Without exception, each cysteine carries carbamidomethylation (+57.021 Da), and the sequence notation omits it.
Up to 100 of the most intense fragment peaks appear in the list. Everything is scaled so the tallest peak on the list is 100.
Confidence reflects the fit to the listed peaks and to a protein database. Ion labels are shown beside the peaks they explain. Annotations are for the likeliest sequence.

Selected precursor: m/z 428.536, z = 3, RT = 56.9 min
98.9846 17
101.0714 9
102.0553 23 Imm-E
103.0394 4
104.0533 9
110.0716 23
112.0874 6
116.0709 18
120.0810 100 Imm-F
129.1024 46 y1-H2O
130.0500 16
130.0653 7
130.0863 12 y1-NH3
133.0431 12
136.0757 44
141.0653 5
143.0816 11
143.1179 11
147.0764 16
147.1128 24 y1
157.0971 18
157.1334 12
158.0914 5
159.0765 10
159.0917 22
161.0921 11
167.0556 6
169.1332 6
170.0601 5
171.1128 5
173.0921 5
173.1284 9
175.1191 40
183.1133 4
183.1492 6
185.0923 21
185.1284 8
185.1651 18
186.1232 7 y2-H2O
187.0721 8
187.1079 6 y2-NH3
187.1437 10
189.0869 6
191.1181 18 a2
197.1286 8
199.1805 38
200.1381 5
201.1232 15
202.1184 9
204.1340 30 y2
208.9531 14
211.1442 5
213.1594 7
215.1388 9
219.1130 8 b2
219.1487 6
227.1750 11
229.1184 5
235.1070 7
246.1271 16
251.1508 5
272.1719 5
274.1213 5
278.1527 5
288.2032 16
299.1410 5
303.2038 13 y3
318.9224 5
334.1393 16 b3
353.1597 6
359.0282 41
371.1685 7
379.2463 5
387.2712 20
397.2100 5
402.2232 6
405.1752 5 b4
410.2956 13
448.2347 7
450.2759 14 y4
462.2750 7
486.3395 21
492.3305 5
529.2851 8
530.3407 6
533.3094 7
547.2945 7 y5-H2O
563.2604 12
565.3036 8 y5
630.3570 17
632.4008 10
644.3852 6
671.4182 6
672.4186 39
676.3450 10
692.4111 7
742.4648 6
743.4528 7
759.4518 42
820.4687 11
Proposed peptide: AFDAENADFVGK [near certain, 99%]
PTMs: none | Elemental formula: C57H82N14O20 | Monoisotopic mass: 1282.5830 Da | Backbone bonds with an ion: 8 of 11 | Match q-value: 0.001 | Source protein: Giardin subunit gamma (P38413) | Protein positions: 145-156 | Taxon: Giardia intestinalis | Precursor neutral mass: 1282.586 Da
Another precursor seems to contribute: KLHILLDCLR, 3+, precursor 427.59. Ions: 175.1191 -> y1; 288.2032 -> y2; 379.2463 -> b3; 448.2347 -> y3; 492.3305 -> b4; 563.2604 -> y4; 676.3450 -> y5

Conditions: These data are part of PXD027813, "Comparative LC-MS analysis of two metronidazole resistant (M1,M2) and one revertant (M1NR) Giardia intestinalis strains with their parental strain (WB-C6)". Sample from Giardia lamblia ATCC 50803. Proteomic comparison of two UV-mutagenesis-derived, in vitro selected metronidazole-resistant Giardia intestinalis lines (M1, M2) and a spontaneous sensitive revertant (M1NR) with their parental line WB-C6, to find changes underlying metronidazole resistance. Four replicates per line were grown without metronidazole; M1 was also grown with 20 µM metronidazole. Recorded for this sample: material: trophozoite cells; medium: TYI-S-33; strain: WB-C6; genotype: parental, metronidazole sensitive. Protein digestion was performed with trypsin. Instrument: Q Exactive Plus, HCD.